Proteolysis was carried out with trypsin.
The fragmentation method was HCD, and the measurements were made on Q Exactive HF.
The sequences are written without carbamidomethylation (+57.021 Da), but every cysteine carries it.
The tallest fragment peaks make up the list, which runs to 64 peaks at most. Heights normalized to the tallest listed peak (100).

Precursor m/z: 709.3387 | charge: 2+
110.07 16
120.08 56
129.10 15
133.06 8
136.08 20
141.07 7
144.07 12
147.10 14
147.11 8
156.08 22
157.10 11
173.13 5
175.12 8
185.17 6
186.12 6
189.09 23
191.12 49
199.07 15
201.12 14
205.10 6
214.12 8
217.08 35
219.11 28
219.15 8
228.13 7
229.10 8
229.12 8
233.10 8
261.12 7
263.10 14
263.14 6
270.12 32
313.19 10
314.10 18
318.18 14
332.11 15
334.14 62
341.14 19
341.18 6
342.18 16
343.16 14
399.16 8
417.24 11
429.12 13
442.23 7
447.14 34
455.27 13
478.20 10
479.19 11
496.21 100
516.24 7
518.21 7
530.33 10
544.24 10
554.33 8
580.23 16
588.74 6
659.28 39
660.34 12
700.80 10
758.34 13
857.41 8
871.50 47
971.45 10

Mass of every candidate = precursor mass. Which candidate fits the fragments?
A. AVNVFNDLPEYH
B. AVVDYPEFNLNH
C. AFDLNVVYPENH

Answer: C
b and y ion matches: 1 for A, 2 for B and 11 for C.

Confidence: secure, 99%
Fragment ions: 156.08 y1, 270.12 y2, 399.16 y3, 496.21 y4, 659.28 y5, 758.34 y6, 857.41 y7, 971.45 y8, 219.11 b2, 334.14 b3, 660.34 b6, 478.20 y4-H2O, 479.19 y4-NH3, 544.24 b5-NH3, 191.12 a2, 186.12 internal NV-CO, 201.12 internal DL-CO, 214.12 internal NV, 228.13 internal LN, 229.12 internal DL, 261.12 internal YP, 263.10 internal FD, 263.14 internal VY, 313.19 internal NVV, 341.14 internal PEN, 343.16 internal DLN, 442.23 internal DLNV, 110.07 immonium H, 120.08 immonium F, 136.08 immonium Y